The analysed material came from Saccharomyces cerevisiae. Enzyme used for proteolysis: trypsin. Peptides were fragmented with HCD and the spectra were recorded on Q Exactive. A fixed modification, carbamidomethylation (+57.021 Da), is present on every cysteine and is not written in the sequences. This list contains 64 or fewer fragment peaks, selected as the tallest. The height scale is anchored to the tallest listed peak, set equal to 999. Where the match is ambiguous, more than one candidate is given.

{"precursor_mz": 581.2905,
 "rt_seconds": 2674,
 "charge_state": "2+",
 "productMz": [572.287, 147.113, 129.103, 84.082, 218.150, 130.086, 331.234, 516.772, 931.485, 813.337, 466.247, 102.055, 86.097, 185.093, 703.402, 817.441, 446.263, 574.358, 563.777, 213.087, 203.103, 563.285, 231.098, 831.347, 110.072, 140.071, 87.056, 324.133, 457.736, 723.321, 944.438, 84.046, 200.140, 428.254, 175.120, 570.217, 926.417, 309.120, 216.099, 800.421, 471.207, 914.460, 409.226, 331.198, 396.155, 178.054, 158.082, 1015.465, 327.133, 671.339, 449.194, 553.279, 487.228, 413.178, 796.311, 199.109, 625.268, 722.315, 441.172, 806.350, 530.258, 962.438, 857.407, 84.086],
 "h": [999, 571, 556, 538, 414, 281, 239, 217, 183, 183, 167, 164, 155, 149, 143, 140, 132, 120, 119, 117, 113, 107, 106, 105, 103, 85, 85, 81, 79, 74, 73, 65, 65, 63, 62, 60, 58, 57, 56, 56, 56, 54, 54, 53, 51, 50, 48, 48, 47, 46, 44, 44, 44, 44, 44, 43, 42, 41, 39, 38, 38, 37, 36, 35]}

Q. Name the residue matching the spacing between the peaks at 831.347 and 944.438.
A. The gap comes to 113.091. The residue that fits is leucine or isoleucine (L/I), residue mass 113.084.

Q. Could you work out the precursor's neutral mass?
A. 1160.566 Da [(m/z − 1.00728) × 2].

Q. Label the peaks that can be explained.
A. {"84.046": "immonium E-H2O", "84.082": "immonium K-NH3", "86.097": "immonium L/I", "87.056": "immonium N", "102.055": "a1", "129.103": "y1-H2O", "130.086": "y1-NH3", "147.113": "y1", "200.140": "y2-H2O", "203.103": "a2", "213.087": "b2-H2O", "216.099": "internal TN", "218.150": "y2", "231.098": "b2", "327.133": "b3-H2O", "331.234": "y3", "409.226": "y7²⁺", "428.254": "y4-H2O", "441.172": "b4-H2O", "446.263": "y4", "457.736": "y8-NH3²⁺", "466.247": "y8²⁺", "516.772": "y9²⁺", "570.217": "b5-H2O", "572.287": "parent-H2O²⁺", "574.358": "y5", "703.402": "y6", "800.421": "y7-NH3", "813.337": "b7-H2O", "817.441": "y7", "831.347": "b7", "914.460": "y8-NH3", "926.417": "b8-H2O", "931.485": "y8", "944.438": "b8", "1015.465": "b9"}

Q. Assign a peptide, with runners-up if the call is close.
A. ETNNEKDIAK (confidence 99%)

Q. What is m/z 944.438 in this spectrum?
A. For m/z 944.438, the assignment is b8: the first 8 residues (ETNNEKDI), charge 1+.